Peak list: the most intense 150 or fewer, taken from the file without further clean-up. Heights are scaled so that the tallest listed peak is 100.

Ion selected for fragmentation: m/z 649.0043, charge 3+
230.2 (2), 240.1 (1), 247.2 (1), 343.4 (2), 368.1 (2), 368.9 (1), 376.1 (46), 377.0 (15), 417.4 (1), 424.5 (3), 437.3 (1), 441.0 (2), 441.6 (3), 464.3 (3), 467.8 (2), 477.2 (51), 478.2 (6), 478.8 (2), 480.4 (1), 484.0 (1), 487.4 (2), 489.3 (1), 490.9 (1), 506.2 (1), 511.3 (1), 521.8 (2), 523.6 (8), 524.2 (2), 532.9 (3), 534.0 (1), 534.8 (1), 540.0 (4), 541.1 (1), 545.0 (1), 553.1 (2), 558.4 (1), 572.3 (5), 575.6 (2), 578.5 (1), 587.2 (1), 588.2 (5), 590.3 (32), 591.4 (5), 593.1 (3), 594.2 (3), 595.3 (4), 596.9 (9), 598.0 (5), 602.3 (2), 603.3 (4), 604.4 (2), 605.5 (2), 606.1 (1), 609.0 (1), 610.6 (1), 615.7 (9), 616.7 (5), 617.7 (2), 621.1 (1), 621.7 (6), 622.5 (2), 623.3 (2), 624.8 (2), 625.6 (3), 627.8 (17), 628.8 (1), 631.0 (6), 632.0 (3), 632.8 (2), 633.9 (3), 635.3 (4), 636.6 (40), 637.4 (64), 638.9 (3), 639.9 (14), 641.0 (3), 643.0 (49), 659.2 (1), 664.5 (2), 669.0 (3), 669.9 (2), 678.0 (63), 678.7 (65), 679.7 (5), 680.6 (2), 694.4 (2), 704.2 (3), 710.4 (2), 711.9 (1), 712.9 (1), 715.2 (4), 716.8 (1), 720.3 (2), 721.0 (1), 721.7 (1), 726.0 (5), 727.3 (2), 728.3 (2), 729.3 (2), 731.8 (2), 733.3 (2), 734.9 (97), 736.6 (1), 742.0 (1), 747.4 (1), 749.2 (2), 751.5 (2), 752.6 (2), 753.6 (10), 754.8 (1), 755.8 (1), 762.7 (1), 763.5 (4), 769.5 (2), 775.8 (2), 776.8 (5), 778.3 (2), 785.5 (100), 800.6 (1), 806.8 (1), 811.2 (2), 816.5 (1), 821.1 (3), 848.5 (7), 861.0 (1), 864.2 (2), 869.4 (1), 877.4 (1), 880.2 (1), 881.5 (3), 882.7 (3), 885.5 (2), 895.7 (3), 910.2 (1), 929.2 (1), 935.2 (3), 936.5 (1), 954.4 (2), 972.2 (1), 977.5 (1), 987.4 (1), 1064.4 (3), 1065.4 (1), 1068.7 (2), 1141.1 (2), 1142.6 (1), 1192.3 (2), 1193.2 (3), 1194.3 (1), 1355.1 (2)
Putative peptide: (tmt)-SM(ox)PSEASEQYLTK(tmt)
Probability correct: 99%
Modifications: a TMT 6/10/11-plex tag on the N-terminus, oxidation on M2 and a TMT 6/10/11-plex tag on K13
Theoretical neutral mass: 1943.9916 Da
Error: -0.3 ppm
Intensity explained: 51%
Cleavages seen: 6 of 12
Protein's organism: Mus musculus
Fragment annotation:
376.1	y1
377.0	y1+i
477.2	y2
478.2	y2+i
572.3	y3-H2O
590.3	y3
591.4	y3+i
596.9	b9^2
643.0	parent-H2O^3
678.7	b10^2
734.9	b11^2
753.6	y4
754.8	y4+i
785.5	b12^2
881.5	y5
935.2	b7
1064.4	b8
1065.4	b8+i

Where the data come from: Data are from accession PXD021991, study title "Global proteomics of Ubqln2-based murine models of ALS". Organisms in this study: Homo sapiens and Mus musculus. Urea lysis, reduction/alkylation, methanol-chloroform precipitation, LysC/trypsin digestion, TMT10-plex labelling, basic-pH reversed-phase fractionation (12 fractions), nanoLC C18 with SPS-MS3 on an Orbitrap Fusion. Recorded for this sample: material: hippocampus; tmt channels: Ubqln2 knockout and wild type littermates mixed; method: TMT10-plex SPS-MS3, Orbitrap Fusion; fraction: 12. Digestion was done with trypsin. Fragmentation = CID. The fragment scans are low resolution (about ±0.5 m/z).